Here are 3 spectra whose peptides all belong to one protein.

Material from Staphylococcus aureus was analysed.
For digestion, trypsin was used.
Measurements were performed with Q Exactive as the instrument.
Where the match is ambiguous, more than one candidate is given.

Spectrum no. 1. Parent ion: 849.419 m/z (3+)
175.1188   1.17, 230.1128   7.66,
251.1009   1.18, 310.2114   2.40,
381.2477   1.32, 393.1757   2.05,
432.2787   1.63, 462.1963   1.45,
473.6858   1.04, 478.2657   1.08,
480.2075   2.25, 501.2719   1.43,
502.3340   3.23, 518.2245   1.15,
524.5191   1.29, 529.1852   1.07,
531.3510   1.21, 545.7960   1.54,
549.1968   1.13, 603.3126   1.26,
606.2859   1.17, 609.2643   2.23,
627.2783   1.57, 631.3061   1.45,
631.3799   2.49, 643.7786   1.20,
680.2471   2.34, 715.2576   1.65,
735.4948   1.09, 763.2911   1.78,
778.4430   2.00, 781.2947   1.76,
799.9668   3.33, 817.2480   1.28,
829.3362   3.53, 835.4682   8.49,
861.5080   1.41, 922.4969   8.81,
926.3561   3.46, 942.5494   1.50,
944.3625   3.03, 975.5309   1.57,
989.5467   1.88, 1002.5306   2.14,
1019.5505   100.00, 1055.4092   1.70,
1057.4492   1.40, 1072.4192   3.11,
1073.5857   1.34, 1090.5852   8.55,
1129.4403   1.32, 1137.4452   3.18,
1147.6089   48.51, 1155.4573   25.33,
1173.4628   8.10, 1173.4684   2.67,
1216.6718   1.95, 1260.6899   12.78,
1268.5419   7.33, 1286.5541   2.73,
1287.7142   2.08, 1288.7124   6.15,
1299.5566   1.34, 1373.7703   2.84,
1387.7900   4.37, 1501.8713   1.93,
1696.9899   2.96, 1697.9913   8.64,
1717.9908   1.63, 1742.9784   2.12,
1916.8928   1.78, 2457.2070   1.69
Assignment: TQYSFSDDQTLLGAPSGFEITIR (0.99)
Fragment assignments: y1 175.1188; b2 230.1128; internal YS 251.1009; b3 393.1757; b4-H2O 462.1963; b4 480.2075; y9-H2O++ 501.2719; y4 502.3340; internal PSGFE 518.2245; y10++ 545.7960; b5-H2O 609.2643; b5 627.2783; internal PSGFEI 631.3061; y5 631.3799; y6 778.4430; b7 829.3362; y7 835.4682; y8 922.4969; b8-H2O 926.3561; b8 944.3625; y9-NH3 1002.5306; y9 1019.5505; b9 1072.4192; y10 1090.5852; y11 1147.6089; b10-H2O 1155.4573; b10 1173.4684; y12 1260.6899; b11-H2O 1268.5419; b11 1286.5541; y13 1373.7703
Probable second peptide in the scan: VPIVANLETLDVTALK, charge 2, m/z 848.50; its peaks: b3 310.2114; y4 432.2787; y5 531.3510; y9 989.5467; y11 1216.6718; y12 1287.7142

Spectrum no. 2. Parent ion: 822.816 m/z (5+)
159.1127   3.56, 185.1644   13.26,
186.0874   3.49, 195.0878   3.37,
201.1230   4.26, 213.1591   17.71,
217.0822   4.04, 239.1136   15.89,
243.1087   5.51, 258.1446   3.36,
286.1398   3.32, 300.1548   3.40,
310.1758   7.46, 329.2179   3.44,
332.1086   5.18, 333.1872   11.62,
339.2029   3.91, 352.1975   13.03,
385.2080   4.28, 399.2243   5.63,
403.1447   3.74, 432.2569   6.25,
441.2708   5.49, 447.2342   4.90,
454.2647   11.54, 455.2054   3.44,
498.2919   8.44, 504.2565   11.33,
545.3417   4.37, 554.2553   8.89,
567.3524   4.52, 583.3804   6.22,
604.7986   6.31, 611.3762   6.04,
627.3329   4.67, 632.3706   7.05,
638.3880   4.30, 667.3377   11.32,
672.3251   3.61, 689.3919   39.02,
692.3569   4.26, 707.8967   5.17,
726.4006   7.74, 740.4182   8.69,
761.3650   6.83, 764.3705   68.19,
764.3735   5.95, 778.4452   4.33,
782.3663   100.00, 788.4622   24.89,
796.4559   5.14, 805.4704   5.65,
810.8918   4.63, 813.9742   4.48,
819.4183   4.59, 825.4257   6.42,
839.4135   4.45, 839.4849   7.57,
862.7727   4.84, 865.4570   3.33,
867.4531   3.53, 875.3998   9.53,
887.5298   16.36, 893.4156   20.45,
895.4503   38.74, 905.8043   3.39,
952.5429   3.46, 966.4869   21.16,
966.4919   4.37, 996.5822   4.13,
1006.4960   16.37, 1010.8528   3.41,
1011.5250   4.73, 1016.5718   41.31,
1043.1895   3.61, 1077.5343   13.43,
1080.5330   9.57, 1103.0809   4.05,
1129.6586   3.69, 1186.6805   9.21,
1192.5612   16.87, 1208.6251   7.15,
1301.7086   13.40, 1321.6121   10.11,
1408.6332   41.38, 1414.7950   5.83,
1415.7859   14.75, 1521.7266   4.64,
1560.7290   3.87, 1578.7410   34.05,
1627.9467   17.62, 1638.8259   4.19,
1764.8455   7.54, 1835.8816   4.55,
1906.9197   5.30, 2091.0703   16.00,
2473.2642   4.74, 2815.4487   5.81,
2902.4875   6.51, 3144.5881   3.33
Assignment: THLSDLDIANQSTLQPIKDIAASVGISEDALEPYGHYK (0.99)
Fragment assignments: internal AN 186.0874; internal GH 195.0878; internal LS 201.1230; internal SE 217.0822; b2 239.1136; internal NQ 243.1087; internal ASV 258.1446; internal DIA 300.1548; y2 310.1758; internal SED 332.1086; internal LQP 339.2029; b3 352.1975; internal SEDA 403.1447; y3 447.2342; internal PIKD 454.2647; internal PYGH 455.2054; y4 504.2565; b5 554.2553; internal PIKDI 567.3524; b11++ 604.7986; internal PIKDIA 638.3880; b6 667.3377; y13++ 761.3650; y6 764.3735; b7 782.3663; b15-NH3++ 810.8918; y15++ 839.4135; a8 867.4531; y7-H2O 875.3998; y7 893.4156; b8 895.4503; b9 966.4869; y8 1006.4960; y28+++ 1010.8528; y9 1077.5343; b10 1080.5330; y10 1192.5612; b23-NH3++ 1208.6251; y11 1321.6121; y12 1408.6332; y13 1521.7266; y14-H2O 1560.7290; y14 1578.7410; y16 1764.8455; y17 1835.8816; y18 1906.9197; b19 2091.0703; y23 2473.2642; y26 2815.4487; y27 2902.4875; y29 3144.5881

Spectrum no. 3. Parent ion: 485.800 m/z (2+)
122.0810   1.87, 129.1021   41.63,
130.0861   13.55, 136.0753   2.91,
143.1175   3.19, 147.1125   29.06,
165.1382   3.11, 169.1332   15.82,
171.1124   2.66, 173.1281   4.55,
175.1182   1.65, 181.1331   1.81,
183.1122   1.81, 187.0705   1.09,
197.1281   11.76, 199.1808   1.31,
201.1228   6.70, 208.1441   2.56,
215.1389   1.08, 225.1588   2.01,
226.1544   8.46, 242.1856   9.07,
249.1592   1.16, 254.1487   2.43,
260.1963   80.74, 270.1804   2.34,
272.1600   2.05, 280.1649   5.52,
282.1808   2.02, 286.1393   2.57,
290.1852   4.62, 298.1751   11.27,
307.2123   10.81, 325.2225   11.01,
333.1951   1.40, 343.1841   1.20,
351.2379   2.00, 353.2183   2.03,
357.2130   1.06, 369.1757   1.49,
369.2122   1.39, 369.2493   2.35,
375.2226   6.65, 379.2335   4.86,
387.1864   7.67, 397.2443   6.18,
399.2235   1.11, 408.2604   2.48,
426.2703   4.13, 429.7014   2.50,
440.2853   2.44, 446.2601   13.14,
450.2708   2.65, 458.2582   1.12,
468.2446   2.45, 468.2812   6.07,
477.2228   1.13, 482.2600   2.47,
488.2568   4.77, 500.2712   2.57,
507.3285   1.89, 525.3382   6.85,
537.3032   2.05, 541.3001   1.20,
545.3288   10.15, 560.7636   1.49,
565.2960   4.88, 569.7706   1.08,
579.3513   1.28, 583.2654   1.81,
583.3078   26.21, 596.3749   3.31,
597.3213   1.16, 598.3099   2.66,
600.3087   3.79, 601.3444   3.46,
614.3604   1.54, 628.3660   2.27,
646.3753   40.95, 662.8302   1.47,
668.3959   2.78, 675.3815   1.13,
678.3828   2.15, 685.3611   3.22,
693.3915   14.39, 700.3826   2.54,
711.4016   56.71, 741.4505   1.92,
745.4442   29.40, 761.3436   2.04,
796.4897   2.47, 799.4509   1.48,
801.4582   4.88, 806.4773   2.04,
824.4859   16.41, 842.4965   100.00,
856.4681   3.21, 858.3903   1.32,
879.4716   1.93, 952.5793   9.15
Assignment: KPVTVADLK (0.99)
Fragment assignments: y1-H2O 129.1021; y1-NH3 130.0861; y1 147.1125; internal PV-CO 169.1332; internal VT-CO 173.1281; internal VT-H2O 183.1122; internal AD 187.0705; internal PV 197.1281; internal VT 201.1228; b2-H2O 208.1441; b2 226.1544; y2-H2O 242.1856; y2 260.1963; internal PVT-H2O 280.1649; internal VAD 286.1393; internal PVT 298.1751; b3-H2O 307.2123; b3 325.2225; y3-H2O 357.2130; y3 375.2226; internal TVAD 387.1864; internal PVTV 397.2443; internal VADL 399.2235; b4-H2O 408.2604; b4 426.2703; y4 446.2601; internal PVTVA 468.2812; b5-H2O 507.3285; b5 525.3382; y5 545.3288; b6-NH3 579.3513; internal PVTVAD 583.3078; b6 596.3749; y6-H2O 628.3660; y6 646.3753; b7-H2O 693.3915; b7 711.4016; y7 745.4442; a8 796.4897; b8-H2O 806.4773; b8 824.4859; y8 842.4965
Probable second peptide in the scan: AVTVIGQQR, charge 2, m/z 486.29; its peaks: b2 171.1124; y1 175.1182; b3 272.1600; y4 488.2568; y5 601.3444; y7 801.4582

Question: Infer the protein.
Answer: Formate--tetrahydrofolate ligase (fhs, Q99TD2).

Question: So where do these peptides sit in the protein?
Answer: THLSDLDIANQSTLQPIKDIAASVGISEDALEPYGHYK (2-39), KPVTVADLK (231-239), TQYSFSDDQTLLGAPSGFEITIR (488-510).

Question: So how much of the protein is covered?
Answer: The covered part amounts to 70 of 555 residues (13%).